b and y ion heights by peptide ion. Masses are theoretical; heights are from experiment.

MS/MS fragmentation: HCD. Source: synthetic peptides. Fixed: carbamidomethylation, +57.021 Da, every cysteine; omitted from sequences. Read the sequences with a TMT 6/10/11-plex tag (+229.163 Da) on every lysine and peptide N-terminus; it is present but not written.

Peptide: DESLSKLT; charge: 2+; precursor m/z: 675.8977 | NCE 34
559.827=100 (b6^2+) / 616.369=86 (b7^2+) / 345.197=63 (b1) / 474.240=41 (b2) / 561.272=31 (b3) / 674.356=27 (b4) / 677.440=25 (y4) / 761.388=16 (b5) / 877.556=16 (y6) / 590.407=13 (y3) /
1006.598=13 (y7) / 790.524=7 (y5)

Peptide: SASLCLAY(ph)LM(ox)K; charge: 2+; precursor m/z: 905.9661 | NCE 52
475.271=100 (b3) / 317.202=74 (b1) / 388.239=60 (b2) / 748.386=46 (b5) / 588.355=41 (b4) / 376.276=25 (y1) / 861.470=14 (b6) / 932.507=10 (b7)

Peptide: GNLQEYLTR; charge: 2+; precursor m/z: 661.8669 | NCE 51
401.235=100 (b2) / 175.119=55 (y1) / 514.319=47 (b3) / 642.377=45 (b4) / 287.192=25 (b1) / 771.420=19 (b5) / 276.167=11 (y2) / 552.314=8 (y4) / 389.251=5 (y3) / 681.357=2 (y5)

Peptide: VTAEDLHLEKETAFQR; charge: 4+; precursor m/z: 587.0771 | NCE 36
675.883=100 (y9^2+) / 745.393=99 (b5) / 619.341=53 (y8^2+) / 858.477=41 (b6) / 496.610=32 (y10^3+) / 744.412=26 (y10^2+) / 554.819=18 (y7^2+) / 534.305=14 (y11^3+) / 498.272=13 (b7^2+) / 630.366=10 (b4) /
175.119=9 (y1) / 501.323=8 (b3) / 329.239=7 (b1) / 622.331=7 (y5) / 430.286=5 (b2) / 751.373=5 (y6) / 521.283=4 (y4) / 800.954=4 (y11^2+) / 532.312=3 (b10^3+) / 575.326=3 (b11^3+) /
673.023=3 (y15^3+) / 450.246=2 (y3) / 572.647=2 (y12^3+) / 609.008=2 (b12^3+) / 632.688=2 (b13^3+) / 724.396=2 (b15^3+) / 1009.031=2 (y15^2+) / 303.178=1 (y2) / 922.989=1 (y13^2+) / 958.507=1 (y14^2+)

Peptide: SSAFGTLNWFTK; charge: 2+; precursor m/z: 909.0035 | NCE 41
475.271=100 (b3) / 404.234=84 (b2) / 477.323=81 (y2) / 376.276=76 (y1) / 780.409=70 (b6) / 624.392=60 (y3) / 317.202=57 (b1) / 679.361=56 (b5) / 1007.536=56 (b8) / 622.340=55 (b4) /
810.471=30 (y4) / 893.493=29 (b7) / 924.514=22 (y5) / 1193.615=10 (b9) / 1037.598=8 (y6) / 1195.667=8 (y8) / 1138.646=4 (y7) / 1340.684=4 (b10) / 1342.736=3 (y9) / 1413.773=2 (y10) /
1441.731=2 (b11) / 1500.805=2 (y11)

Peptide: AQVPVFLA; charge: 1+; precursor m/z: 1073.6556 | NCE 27
528.334=100 (b3) / 429.266=29 (b2) / 984.608=24 (b7) / 871.524=22 (b6) / 724.456=20 (b5) / 546.329=11 (y5) / 301.207=4 (b1) / 625.387=3 (b4) / 645.397=3 (y6) / 350.207=1 (y3)

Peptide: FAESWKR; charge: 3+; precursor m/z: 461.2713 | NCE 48
175.119=100 (y1) / 377.239=75 (b1) / 448.276=55 (b2) / 577.318=54 (b3) / 664.350=19 (b4) / 403.248=11 (y4^2+) / 503.288=5 (y6^2+) / 359.732=3 (y3^2+) / 805.488=3 (y4) / 1005.568=3 (y6) /
467.769=2 (y5^2+) / 532.377=2 (y2)

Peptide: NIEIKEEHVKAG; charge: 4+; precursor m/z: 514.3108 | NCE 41
657.887=100 (b7^2+) / 504.334=74 (y3) / 593.366=56 (b6^2+) / 586.340=40 (b3) / 528.845=39 (b5^2+) / 603.403=39 (y4) / 457.297=22 (b2) / 726.417=16 (b8^2+) / 344.213=15 (b1) / 484.613=10 (b8^3+) /
699.424=9 (b4) / 740.462=8 (y5) / 370.734=4 (y5^2+) / 678.406=3 (y8^2+) / 869.504=3 (y6) / 734.948=2 (y9^2+) / 775.951=2 (b9^2+) / 799.469=2 (y10^2+) / 998.547=2 (y7) / 147.076=1 (y2) /
435.256=1 (y6^2+)

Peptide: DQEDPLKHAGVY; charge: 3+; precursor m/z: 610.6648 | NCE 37
717.325=100 (b4) / 642.864=64 (b7^2+) / 602.298=12 (b3) / 557.335=11 (y8^2+) / 345.197=7 (b1) / 473.256=7 (b2) / 711.393=5 (b8^2+) / 927.462=5 (b6) / 546.267=4 (y5) / 903.525=4 (y6) /
182.081=3 (y1) / 814.378=3 (b5) / 746.912=2 (b9^2+) / 775.422=2 (b10^2+) / 1113.662=2 (y8) / 281.150=1 (y2)

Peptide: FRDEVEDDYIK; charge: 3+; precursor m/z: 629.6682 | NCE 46
376.276=100 (y1) / 618.291=55 (b8^2+) / 324.687=48 (b3^2+) / 489.360=42 (y2) / 389.208=35 (b4^2+) / 560.777=34 (b7^2+) / 1235.574=33 (b8) / 652.423=24 (y3) / 1120.547=18 (b7) / 267.173=17 (b2^2+) /
377.239=15 (b1) / 503.264=15 (b6^2+) / 648.367=15 (b3) / 777.409=14 (b4) / 767.450=10 (y4) / 1005.520=10 (b6) / 533.340=8 (b2) / 438.742=5 (b5^2+) / 1011.520=5 (y6) / 882.477=4 (y5) /
876.478=3 (b5)

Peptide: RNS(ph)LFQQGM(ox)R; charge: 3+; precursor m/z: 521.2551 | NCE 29
334.160=100 (b3^2+) / 464.236=94 (b5^2+) / 528.265=73 (b6^2+) / 635.293=61 (y5) / 175.119=57 (y1) / 507.234=53 (y4) / 782.361=46 (y6) / 592.295=39 (b7^2+) / 250.661=36 (b2^2+) / 379.176=32 (y3) /
620.805=30 (b8^2+) / 895.445=28 (y7) / 193.639=18 (b1^2+) / 694.323=16 (b9^2+) / 318.150=6 (y5^2+)

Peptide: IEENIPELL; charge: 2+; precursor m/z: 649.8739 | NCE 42
715.382=100 (b4) / 601.339=35 (b3) / 828.466=24 (b5) / 472.297=17 (b2) / 343.254=14 (b1) / 245.186=10 (y2) / 1054.562=6 (b7) / 132.102=5 (y1) / 471.281=5 (y4) / 925.519=1 (b6)